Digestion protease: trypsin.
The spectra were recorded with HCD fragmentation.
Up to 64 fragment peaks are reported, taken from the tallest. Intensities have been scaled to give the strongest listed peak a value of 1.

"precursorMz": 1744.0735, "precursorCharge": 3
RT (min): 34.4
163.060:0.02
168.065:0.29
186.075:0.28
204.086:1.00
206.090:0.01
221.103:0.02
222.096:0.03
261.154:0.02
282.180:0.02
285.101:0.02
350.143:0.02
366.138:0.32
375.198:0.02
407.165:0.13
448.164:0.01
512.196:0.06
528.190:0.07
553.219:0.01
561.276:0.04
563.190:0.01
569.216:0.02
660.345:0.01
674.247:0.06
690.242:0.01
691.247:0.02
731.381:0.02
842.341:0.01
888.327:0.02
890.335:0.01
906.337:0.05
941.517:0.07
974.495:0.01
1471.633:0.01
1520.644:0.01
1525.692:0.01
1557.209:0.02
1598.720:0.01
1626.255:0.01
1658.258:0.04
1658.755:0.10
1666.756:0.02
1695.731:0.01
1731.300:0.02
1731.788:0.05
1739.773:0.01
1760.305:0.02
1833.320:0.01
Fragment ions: nothing assigned
Candidates, best first: no confident match
Precursor neutral mass: 5229.199 Da